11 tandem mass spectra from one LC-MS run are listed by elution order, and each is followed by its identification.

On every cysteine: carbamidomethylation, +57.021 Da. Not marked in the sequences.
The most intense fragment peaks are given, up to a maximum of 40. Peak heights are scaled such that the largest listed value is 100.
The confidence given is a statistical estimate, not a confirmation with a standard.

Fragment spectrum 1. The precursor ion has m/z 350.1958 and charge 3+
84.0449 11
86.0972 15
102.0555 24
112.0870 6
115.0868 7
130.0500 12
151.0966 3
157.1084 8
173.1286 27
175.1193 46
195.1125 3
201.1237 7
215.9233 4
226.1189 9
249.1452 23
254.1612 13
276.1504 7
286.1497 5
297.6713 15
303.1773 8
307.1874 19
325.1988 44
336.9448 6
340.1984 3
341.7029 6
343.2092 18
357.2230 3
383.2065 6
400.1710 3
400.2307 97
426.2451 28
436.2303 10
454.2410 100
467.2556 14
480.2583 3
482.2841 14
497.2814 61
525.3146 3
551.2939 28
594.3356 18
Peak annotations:
m/z 84.0449: imm(E-H2O)
m/z 102.0555: imm(E)
m/z 112.0870: imm(R-NH3)
m/z 157.1084: y1-H2O+
m/z 175.1193: y1+
m/z 195.1125: PP internal
m/z 226.1189: PQ internal
m/z 249.1452: y4++
m/z 254.1612: b2+
m/z 276.1504: b5++
m/z 286.1497: y2-NH3+
m/z 297.6713: y5++
m/z 303.1773: y2+
m/z 307.1874: b3-H2O+
m/z 325.1988: b3+
m/z 383.2065: y3-NH3+
m/z 400.2307: y3+
m/z 426.2451: a4+
m/z 436.2303: b4-H2O+
m/z 454.2410: b4+
m/z 480.2583: y4-NH3+
m/z 497.2814: y4+
m/z 551.2939: b5+
m/z 594.3356: y5+
Assignment: RPAEPPPQR via the M+1 peak
Confidence in the match: almost certain

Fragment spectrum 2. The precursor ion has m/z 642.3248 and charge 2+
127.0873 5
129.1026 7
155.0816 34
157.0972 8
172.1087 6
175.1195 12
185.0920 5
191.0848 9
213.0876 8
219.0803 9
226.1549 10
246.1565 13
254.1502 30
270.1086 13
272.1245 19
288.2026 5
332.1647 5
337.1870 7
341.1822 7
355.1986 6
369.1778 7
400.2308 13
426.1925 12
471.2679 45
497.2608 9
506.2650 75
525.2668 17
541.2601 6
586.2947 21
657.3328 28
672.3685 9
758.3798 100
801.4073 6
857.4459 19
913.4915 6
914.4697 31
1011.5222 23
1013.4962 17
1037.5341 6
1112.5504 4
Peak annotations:
m/z 127.0873: PG-CO internal
m/z 129.1026: a2+
m/z 155.0816: PG internal
m/z 157.0972: b2+
m/z 175.1195: y1+
m/z 185.0920: DP-CO internal
m/z 213.0876: DP internal
m/z 246.1565: y2+
m/z 254.1502: PGV internal
m/z 270.1086: GDP internal
m/z 272.1245: b3+
m/z 341.1822: a4+
m/z 355.1986: PGVT internal
m/z 369.1778: b4+
m/z 400.2308: y4+
m/z 471.2679: y5+
m/z 497.2608: y11-H2O++
m/z 506.2650: y11++
m/z 525.2668: b6+
m/z 541.2601: PGVTAD internal
m/z 586.2947: y6+
m/z 657.3328: y7+
m/z 758.3798: y8+
m/z 857.4459: y9+
m/z 914.4697: y10+
m/z 1011.5222: y11+
Assignment: VGDPGVTADAGPAR via the M+1 peak
Confidence in the match: almost certain

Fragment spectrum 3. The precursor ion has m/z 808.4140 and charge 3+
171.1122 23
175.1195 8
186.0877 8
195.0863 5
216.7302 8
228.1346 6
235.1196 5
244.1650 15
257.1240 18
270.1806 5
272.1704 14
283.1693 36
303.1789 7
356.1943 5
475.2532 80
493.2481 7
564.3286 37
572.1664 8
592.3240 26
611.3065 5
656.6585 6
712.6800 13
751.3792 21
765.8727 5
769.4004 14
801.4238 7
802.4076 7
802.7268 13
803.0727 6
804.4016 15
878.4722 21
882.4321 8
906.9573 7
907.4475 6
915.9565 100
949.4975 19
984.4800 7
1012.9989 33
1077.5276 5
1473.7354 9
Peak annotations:
m/z 171.1122: b2+
m/z 175.1195: y1+
m/z 186.0877: QG internal
m/z 195.0863: GH internal
m/z 228.1346: VQ internal
m/z 235.1196: HP internal
m/z 270.1806: b3+
m/z 272.1704: y2+
m/z 283.1693: y4++
m/z 475.2532: y8++
m/z 564.3286: a6+
m/z 592.3240: b6+
m/z 751.3792: y21+++
m/z 802.4076: precursor-NH3+++
m/z 804.4016: b8+
m/z 878.4722: y7+
m/z 906.9573: y17-H2O++
m/z 907.4475: y17-NH3++
m/z 915.9565: y17++
m/z 949.4975: y8+
m/z 984.4800: y18++
m/z 1012.9989: y19++
m/z 1473.7354: b15+
Assignment: AVVQGHPDPLSGTVDAPTDRHPR via the M+1 peak
Confidence in the match: almost certain

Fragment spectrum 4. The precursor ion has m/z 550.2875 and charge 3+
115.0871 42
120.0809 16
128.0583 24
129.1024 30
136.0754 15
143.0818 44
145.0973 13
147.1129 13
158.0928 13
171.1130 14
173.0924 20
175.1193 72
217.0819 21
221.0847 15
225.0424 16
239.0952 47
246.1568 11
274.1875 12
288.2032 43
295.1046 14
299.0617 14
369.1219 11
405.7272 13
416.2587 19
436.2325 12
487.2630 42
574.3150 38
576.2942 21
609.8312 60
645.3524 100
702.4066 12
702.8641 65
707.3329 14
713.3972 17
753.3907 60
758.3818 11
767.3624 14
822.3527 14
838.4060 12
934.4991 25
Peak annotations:
m/z 115.0871: a2+
m/z 136.0754: imm(Y)
m/z 143.0818: b2+
m/z 145.0973: AT-CO internal
m/z 158.0928: y1-NH3+
m/z 173.0924: AT internal
m/z 175.1193: y1+
m/z 217.0819: TD internal
m/z 288.2032: y2+
m/z 574.3150: y10++
m/z 609.8312: y11++
m/z 645.3524: y12++
m/z 702.8641: y13++
m/z 753.3907: y14++
m/z 934.4991: y8+
Assignment: AATDAAGRPVTGYEIR via the M+1 peak
Confidence in the match: almost certain

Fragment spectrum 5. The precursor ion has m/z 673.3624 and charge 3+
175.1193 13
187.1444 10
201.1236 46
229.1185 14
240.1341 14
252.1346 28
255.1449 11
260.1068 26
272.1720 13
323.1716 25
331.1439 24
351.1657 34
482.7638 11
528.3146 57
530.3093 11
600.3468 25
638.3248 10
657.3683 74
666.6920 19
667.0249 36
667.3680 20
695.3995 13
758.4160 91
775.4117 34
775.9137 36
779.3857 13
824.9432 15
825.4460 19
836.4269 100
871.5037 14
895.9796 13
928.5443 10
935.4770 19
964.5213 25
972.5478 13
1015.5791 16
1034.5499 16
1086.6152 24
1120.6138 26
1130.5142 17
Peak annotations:
m/z 175.1193: y1+
m/z 240.1341: PAA internal
m/z 331.1439: AVC internal
m/z 351.1657: b4-NH3+
m/z 482.7638: y9++
m/z 638.3248: y6+
m/z 666.6920: precursor-H2O+++
m/z 667.0249: precursor-NH3+++
m/z 695.3995: y14++
m/z 775.4117: y15++
m/z 775.9137: y15++ iso1
m/z 779.3857: b8-H2O+
m/z 824.9432: y16++
m/z 825.4460: y16++ iso1
m/z 836.4269: y8+
m/z 895.9796: y18++
m/z 935.4770: b10-H2O+
m/z 964.5213: y9+
m/z 1034.5499: b11-H2O+
m/z 1120.6138: y11+
Assignment: QPAAVCGLVGVKPTYGGVSR via the M+2 peak
Confidence in the match: highly likely

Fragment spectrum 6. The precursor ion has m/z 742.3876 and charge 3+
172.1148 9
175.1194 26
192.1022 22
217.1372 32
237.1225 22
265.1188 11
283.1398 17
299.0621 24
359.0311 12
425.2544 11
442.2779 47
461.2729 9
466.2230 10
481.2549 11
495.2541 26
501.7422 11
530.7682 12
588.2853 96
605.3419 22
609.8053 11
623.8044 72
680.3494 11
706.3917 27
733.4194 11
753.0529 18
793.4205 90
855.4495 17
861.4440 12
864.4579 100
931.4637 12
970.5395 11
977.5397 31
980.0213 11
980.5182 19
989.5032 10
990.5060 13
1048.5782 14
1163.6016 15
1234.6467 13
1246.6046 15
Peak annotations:
m/z 175.1194: y1+
m/z 217.1372: a2+
m/z 237.1225: TY-CO internal
m/z 265.1188: TY internal
m/z 425.2544: y4-NH3+
m/z 442.2779: y4+
m/z 495.2541: b9++
m/z 530.7682: b10++
m/z 588.2853: b11++
m/z 605.3419: y5+
m/z 623.8044: b12++
m/z 680.3494: b13++
m/z 706.3917: y6+
m/z 793.4205: y7+
m/z 861.4440: b8+
m/z 864.4579: y8+
m/z 977.5397: y9+
m/z 989.5032: b9+
m/z 990.5060: b9+ iso1
m/z 1048.5782: y10+
m/z 1163.6016: y11+
m/z 1234.6467: y12+
m/z 1246.6046: b12+
Assignment: MLGHLTHAQADALASTYPLGR via the M+2 peak
Confidence in the match: almost certain

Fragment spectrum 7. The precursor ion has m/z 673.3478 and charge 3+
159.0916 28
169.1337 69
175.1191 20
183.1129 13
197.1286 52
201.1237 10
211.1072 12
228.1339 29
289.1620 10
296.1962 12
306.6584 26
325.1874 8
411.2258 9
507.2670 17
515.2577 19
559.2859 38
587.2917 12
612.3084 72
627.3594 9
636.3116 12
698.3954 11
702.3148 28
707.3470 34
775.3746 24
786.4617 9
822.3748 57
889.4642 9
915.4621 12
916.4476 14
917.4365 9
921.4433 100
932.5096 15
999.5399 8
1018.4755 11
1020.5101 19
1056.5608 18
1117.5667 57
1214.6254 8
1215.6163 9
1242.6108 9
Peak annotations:
m/z 159.0916: imm(W)
m/z 175.1191: y1+
m/z 289.1620: y3+
m/z 306.6584: y6++
m/z 515.2577: y5+
m/z 559.2859: PAVSFG internal
m/z 612.3084: y6+
m/z 775.3746: y7+
m/z 999.5399: b10+
m/z 1018.4755: y9+
m/z 1056.5608: b11+
Assignment: GVRPAVSFGQGWYPPEGGR via the M+1 peak
Confidence in the match: highly likely

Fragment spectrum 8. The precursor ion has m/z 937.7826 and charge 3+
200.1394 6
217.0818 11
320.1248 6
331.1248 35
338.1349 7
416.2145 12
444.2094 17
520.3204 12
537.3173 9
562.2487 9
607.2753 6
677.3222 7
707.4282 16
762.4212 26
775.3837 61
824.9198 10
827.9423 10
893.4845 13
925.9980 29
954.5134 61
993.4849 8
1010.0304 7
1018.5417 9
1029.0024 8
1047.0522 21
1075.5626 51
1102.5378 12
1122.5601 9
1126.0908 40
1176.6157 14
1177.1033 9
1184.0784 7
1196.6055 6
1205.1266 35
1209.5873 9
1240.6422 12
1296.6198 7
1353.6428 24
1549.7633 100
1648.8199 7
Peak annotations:
m/z 217.0818: b2+
m/z 320.1248: SSY-H2O internal
m/z 331.1248: b3+
m/z 338.1349: SSY internal
m/z 416.2145: a4+
m/z 444.2094: b4+
m/z 537.3173: y4+
m/z 607.2753: b5+
m/z 677.3222: y14++
m/z 707.4282: y6+
m/z 775.3837: y16++
m/z 824.9198: y17++
m/z 893.4845: y8+
m/z 993.4849: y20++
m/z 1029.0024: y21++
m/z 1102.5378: y22++
m/z 1122.5601: y11+
m/z 1184.0784: y23++
m/z 1209.5873: y12+
m/z 1296.6198: y13+
m/z 1353.6428: y14+
m/z 1549.7633: y16+
m/z 1648.8199: y17+
Assignment: TDNLYFASSYVPVGSSGGDADAVAYRK via the M+1 peak
Confidence in the match: almost certain

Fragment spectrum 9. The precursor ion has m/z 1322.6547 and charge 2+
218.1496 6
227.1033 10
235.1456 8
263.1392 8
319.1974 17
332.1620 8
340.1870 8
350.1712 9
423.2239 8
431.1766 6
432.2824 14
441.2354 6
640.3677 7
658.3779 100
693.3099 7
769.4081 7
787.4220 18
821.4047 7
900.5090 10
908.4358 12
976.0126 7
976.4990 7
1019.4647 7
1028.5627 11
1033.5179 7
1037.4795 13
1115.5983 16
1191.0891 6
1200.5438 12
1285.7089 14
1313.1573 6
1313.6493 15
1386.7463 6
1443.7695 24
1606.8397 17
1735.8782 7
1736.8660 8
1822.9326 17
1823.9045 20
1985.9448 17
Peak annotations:
m/z 218.1496: y2+
m/z 227.1033: EP internal
m/z 235.1456: a2+
m/z 263.1392: b2+
m/z 319.1974: y3+
m/z 332.1620: b3-H2O+
m/z 340.1870: LEP internal
m/z 350.1712: b3+
m/z 431.1766: SLDD internal
m/z 432.2824: y4+
m/z 441.2354: PELT internal
m/z 640.3677: y6-H2O+
m/z 658.3779: y6+
m/z 693.3099: b6+
m/z 769.4081: y7-H2O+
m/z 787.4220: y7+
m/z 821.4047: b7+
m/z 900.5090: y8+
m/z 908.4358: b8+
m/z 976.0126: y19++
m/z 1019.4647: b9-H2O+
m/z 1028.5627: y10+
m/z 1033.5179: y20++
m/z 1037.4795: b9+
m/z 1115.5983: y11+
m/z 1191.0891: y23++
m/z 1200.5438: b10+
m/z 1285.7089: y13+
m/z 1313.1573: precursor-H2O++
m/z 1313.6493: precursor-NH3++
m/z 1386.7463: y14+
m/z 1443.7695: y15+
m/z 1606.8397: y16+
m/z 1735.8782: y17+
m/z 1985.9448: b19+
Assignment: VYSLDDKSEYGTGLSGALEPELTAK via the M+1 peak
Confidence in the match: almost certain

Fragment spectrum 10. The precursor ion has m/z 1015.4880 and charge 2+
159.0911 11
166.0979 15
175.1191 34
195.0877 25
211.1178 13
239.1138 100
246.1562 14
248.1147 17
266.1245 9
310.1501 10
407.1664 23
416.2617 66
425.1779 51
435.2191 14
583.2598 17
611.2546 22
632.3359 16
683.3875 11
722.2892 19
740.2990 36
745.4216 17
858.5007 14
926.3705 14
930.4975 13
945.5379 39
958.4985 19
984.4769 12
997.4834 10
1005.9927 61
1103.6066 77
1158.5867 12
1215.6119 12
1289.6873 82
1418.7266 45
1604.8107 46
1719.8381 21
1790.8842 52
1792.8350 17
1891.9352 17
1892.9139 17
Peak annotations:
m/z 159.0911: imm(W)
m/z 175.1191: y1+
m/z 211.1178: a2+
m/z 239.1138: b2+
m/z 246.1562: y2+
m/z 310.1501: b3+
m/z 407.1664: b4-H2O+
m/z 416.2617: y4+
m/z 425.1779: b4+
m/z 583.2598: a5+
m/z 611.2546: b5+
m/z 632.3359: y6+
m/z 722.2892: b6-H2O+
m/z 740.2990: b6+
m/z 745.4216: y7+
m/z 858.5007: y8+
m/z 945.5379: y9+
m/z 1005.9927: precursor-H2O++
m/z 1103.6066: y11+
m/z 1289.6873: y12+
m/z 1418.7266: y13+
m/z 1604.8107: y14+
m/z 1719.8381: y15+
m/z 1790.8842: y16+
m/z 1891.9352: y17+
Assignment: HTADWEWSASLLTDAVAR via the M+1 peak
Confidence in the match: highly likely

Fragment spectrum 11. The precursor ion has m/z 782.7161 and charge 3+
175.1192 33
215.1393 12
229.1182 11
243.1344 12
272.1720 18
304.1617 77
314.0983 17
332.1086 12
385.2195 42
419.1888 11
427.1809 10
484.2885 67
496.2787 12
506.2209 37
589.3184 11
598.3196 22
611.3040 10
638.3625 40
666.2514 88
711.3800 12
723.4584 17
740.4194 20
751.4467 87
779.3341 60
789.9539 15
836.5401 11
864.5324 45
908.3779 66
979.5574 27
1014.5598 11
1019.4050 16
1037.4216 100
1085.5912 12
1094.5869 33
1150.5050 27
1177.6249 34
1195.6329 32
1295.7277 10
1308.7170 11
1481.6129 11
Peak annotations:
m/z 175.1192: y1+
m/z 215.1393: TL internal
m/z 229.1182: LD internal
m/z 243.1344: LE internal
m/z 304.1617: y2+
m/z 314.0983: DDT-H2O internal
m/z 332.1086: DDT internal
m/z 385.2195: b3+
m/z 419.1888: y3+
m/z 484.2885: b4+
m/z 496.2787: PGLLD internal
m/z 506.2209: y4+
m/z 589.3184: b11-H2O++
m/z 598.3196: b11++
m/z 611.3040: PGLLDD internal
m/z 638.3625: b6+
m/z 666.2514: y5+
m/z 751.4467: b7+
m/z 779.3341: y6+
m/z 836.5401: a8+
m/z 864.5324: b8+
m/z 908.3779: y7+
m/z 979.5574: b9+
m/z 1019.4050: y8-H2O+
m/z 1037.4216: y8+
m/z 1094.5869: b10+
m/z 1150.5050: y9+
m/z 1177.6249: b11-H2O+
m/z 1195.6329: b11+
m/z 1308.7170: b12+
m/z 1481.6129: y12+
Assignment: RLDVPGLLDDTLEELCSDER via the M+1 peak
Confidence in the match: almost certain

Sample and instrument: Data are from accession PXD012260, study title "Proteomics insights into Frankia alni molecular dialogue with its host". The sample was sourced from Frankia alni ACN14a. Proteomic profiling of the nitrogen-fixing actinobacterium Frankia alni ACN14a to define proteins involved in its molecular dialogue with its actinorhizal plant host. Sample details: strain: ACN14a. Enzymatic digestion was performed using trypsin. MS/MS acquired on Q Exactive.